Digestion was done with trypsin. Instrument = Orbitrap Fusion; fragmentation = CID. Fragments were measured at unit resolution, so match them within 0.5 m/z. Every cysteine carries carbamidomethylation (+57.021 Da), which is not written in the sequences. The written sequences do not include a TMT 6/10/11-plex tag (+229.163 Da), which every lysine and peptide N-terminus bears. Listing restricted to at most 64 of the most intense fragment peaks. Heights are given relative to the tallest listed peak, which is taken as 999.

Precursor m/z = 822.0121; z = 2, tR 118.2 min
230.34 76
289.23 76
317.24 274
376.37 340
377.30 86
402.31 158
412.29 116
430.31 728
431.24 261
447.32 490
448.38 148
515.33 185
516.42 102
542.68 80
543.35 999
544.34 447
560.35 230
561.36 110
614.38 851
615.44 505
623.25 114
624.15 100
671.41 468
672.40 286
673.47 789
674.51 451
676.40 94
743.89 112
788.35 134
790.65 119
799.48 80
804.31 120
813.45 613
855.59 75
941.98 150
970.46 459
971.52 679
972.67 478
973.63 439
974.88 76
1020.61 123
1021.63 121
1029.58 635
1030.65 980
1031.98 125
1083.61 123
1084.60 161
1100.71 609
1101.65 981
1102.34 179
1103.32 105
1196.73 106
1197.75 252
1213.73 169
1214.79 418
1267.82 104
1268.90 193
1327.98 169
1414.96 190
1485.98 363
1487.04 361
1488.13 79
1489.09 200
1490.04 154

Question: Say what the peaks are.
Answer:
* 376.37 = y1 +K
* 447.32 = y2 +A
* 560.35 = y3 +I
* 673.47 = y4 +L
* 1029.58 = y8
* 1100.71 = y9 +A
* 1213.73 = y10 +I
* 317.24 = b1 +S
* 430.31 = b2 +L
* 543.35 = b3 +I
* 614.38 = b4 +A
* 671.41 = b5 +G
* 855.59 = b7 +PS
* 970.46 = b8 +D
* 1083.61 = b9 +L
* 1196.73 = b10 +I
* 1267.82 = b11 +A
* 412.29 = b2-18
* 289.23 = a1
* 402.31 = a2
* 515.33 = a3
* 377.30 = y1 M+1
* 431.24 = b2 M+1
* 448.38 = y2 M+1
* 544.34 = b3 M+1
* 561.36 = y3 M+1
* 674.51 = y4 M+1

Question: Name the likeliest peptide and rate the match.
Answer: SLIAGPSDLIAK
Certainty: 99%

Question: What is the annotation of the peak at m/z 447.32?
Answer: That peak, m/z 447.32, is y2: the last 2 residues (AK), charge 1+.

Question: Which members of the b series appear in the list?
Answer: b1, b2, b3, b4, b5, b7, b8, b9, b10 and b11.

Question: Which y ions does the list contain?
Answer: y1, y2, y3, y4, y8, y9 and y10.

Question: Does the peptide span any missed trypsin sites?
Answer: Missed sites: 0.